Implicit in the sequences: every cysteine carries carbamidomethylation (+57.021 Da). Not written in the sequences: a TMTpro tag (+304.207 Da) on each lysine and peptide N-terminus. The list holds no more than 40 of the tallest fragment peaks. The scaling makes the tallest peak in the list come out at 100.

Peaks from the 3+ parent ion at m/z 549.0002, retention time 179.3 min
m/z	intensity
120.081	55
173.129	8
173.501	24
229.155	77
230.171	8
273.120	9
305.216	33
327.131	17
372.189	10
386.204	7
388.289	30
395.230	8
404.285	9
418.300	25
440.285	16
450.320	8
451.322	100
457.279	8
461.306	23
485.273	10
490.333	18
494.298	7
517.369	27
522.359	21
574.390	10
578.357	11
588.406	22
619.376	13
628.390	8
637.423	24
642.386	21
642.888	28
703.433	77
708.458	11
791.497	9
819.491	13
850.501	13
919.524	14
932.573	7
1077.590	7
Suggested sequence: IVADFSASVK
Confidence: 0.99
PTMs: only the fixed ones
Monoisotopic mass: 1643.9744 Da
Share of listed intensity explained: 48%
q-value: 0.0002
Protein: GMP synthase [glutamine-hydrolyzing] (Gmps, Q3THK7)
Measured neutral mass: 1643.979 Da
Assignments:
120.081 → imm F
305.216 → intact tag
418.300 → b1
451.322 → y1
517.369 → b2
588.406 → b3
637.423 → y3
703.433 → b4
708.458 → y4
850.501 → b5
919.524 → b6-H2O
1077.590 → b8-H2O

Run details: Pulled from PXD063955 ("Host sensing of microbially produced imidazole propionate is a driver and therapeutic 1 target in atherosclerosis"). The biological source of the sample is Mus musculus. Digest: trypsin. Tandem mass spectra were obtained on Orbitrap Fusion by means of HCD fragmentation.